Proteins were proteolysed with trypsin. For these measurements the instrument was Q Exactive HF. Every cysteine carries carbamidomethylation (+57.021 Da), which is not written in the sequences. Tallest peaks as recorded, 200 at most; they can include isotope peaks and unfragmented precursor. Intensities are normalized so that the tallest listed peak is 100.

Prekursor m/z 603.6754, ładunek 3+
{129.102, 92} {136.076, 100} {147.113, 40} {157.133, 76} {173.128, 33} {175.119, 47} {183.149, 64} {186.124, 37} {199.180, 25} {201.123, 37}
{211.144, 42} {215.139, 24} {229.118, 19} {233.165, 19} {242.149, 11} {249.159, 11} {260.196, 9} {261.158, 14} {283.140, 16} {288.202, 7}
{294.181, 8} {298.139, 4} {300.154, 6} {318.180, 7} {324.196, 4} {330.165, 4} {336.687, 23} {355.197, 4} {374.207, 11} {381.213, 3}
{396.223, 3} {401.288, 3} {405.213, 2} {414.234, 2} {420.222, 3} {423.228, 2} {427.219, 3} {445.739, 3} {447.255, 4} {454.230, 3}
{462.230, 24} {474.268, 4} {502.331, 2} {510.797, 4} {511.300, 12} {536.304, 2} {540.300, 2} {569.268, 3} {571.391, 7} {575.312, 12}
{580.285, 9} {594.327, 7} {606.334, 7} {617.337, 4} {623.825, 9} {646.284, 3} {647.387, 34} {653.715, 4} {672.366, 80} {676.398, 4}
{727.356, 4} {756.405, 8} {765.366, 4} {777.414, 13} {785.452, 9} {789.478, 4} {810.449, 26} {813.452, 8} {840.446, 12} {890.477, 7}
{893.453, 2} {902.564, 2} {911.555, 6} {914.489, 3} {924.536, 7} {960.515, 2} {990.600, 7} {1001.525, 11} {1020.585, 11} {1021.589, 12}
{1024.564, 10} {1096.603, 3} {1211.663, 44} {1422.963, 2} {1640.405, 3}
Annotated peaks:
- a2, 157.133
- y1, 175.119
- int(LSE), 330.165
- y6++, 336.687
- int(IDGK), 414.234
- int(PLSE), 427.219
- y4, 462.230
- int(PLSEL), 540.300
- y5, 575.312
- y11++, 606.334
- y6, 672.366
- y14++, 756.405
- y7, 785.452
- y8, 914.489
- y9, 1001.525
- b10, 1024.564
- y10-H2O, 1096.603
- y11, 1211.663
Best match: ALIDGKPLSELPLSAER
Est. probability: 0.99
Mods: none
Formula: C80H137N21O26
Theoretical neutral mass: 1808.0044 Da
Intensity explained: 29%
Backbone bonds with an ion: 9 of 16
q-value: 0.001